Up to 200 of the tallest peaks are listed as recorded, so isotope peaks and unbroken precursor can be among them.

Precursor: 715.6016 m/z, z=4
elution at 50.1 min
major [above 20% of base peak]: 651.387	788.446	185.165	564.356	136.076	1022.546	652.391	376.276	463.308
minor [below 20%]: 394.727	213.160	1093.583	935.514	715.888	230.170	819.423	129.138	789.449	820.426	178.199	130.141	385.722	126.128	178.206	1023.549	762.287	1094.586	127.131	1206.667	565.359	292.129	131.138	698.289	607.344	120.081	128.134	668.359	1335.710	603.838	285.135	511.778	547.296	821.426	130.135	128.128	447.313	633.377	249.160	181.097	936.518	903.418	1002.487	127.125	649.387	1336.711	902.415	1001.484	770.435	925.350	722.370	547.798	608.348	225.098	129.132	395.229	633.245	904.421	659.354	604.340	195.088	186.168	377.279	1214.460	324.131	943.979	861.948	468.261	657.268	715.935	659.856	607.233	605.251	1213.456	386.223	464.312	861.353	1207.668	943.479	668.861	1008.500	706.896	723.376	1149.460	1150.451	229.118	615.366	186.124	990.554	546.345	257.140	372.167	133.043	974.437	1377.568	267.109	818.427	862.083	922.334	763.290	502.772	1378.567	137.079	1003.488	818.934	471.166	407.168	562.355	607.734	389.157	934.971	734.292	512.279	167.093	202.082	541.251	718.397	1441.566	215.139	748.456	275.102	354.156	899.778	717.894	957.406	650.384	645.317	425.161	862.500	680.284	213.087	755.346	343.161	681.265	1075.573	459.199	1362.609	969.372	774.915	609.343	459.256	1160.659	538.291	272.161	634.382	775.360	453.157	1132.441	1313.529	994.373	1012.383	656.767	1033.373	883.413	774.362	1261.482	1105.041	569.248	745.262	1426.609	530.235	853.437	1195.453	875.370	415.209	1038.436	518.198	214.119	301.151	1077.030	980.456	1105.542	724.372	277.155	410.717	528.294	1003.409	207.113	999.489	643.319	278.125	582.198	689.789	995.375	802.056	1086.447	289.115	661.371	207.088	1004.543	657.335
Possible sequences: {"VLYQM(+15.99)GHEYSSNVELASFHSTSK(+229.16)": "probable"}
Molecular formula: C123[13C]4H192N31[15N]O41S
Theoretical neutral mass: 2858.3748 Da
Precursor error: +0.9 ppm
Explained intensity: 70%
Bonds covered: 17 of 22
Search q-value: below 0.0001
Taxon: Mus musculus
Measured neutral mass: 2858.377 Da
What each peak is: 376.276: y1+; 463.308: y2+; 564.356: y3+; 651.387: y4+; 788.446: y5+; 394.727: y5++; 935.514: y6+; 468.261: y6++; 1022.546: y7+; 511.778: y7++; 1093.583: y8+; 547.296: y8++; 1206.667: y9+; 603.838: y9++; 1335.710: y10+; 668.359: y10++; 717.894: y11++; 774.915: y12++; 818.427: y13++; 861.948: y14++; 943.479: y15++; 1105.041: y18++; 213.160: b2+; 974.437: b8+; 546.345: y3-H2O+; 633.377: y4-H2O+; 770.435: y5-H2O+; 385.722: y5-H2O++; 459.256: y6-H2O++; 1004.543: y7-H2O+; 502.772: y7-H2O++; 1075.573: y8-H2O+; 538.291: y8-H2O++; 659.354: y10-H2O++; 853.437: y14-NH3++; 934.971: y15-NH3++; 999.489: y16-NH3++; 957.406: b8-NH3+; 185.165: a2+; 167.093: internal GH-CO; 186.124: internal NV-CO; 195.088: internal GH; 202.082: internal SN; 207.088: internal HS-H2O; 214.119: internal NV; 225.098: internal HS; 229.118: internal VE; 249.160: internal LY-CO; 257.140: internal FH-CO; 267.109: internal HE; 272.161: internal LAS; 277.155: internal LY; 285.135: internal FH; 289.115: internal SSN; 292.129: internal YQ; 301.151: internal SNV; 324.131: internal GHE; 343.161: internal NVE; 354.156: internal SFH-H2O; 372.167: internal SFH; 459.199: internal SFHS; 471.166: internal M(+15.99)GHE; 120.081: imm F; 136.076: imm Y; 230.170: whole tag; 126.128: reporter; 127.125: reporter; 127.131: reporter; 128.128: reporter; 128.134: reporter; 129.132: reporter; 129.138: reporter; 130.135: reporter; 130.141: reporter; 131.138: reporter; 137.079: imm Y isotope; 186.168: a2+ isotope; 377.279: y1+ isotope; 386.223: y5-H2O++ isotope; 395.229: y5++ isotope; 464.312: y2+ isotope; 512.279: y7++ isotope; 547.798: y8++ isotope; 565.359: y3+ isotope; 604.340: y9++ isotope; 634.382: y4-H2O+ isotope; 652.391: y4+ isotope; 659.856: y10-H2O++ isotope; 668.861: y10++ isotope; 718.397: y11++ isotope; 789.449: y5+ isotope; 818.934: y13++ isotope; 936.518: y6+ isotope; 943.979: y15++ isotope; 1023.549: y7+ isotope; 1094.586: y8+ isotope; 1105.542: y18++ isotope; 1207.668: y9+ isotope; 1336.711: y10+ isotope

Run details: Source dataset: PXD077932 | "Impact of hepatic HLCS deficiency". The sample was obtained from Mus musculus. Sample conditions: run type: fraction series; material: liver; genotype: Hlcs floxed; time: 24 h fasted; tmt mix: eGFP-injected control and iCre-injected Hlcs liver knockout; fraction: 13. Protein cleavage by trypsin. Spectra were recorded on Orbitrap Fusion Lumos using HCD fragmentation.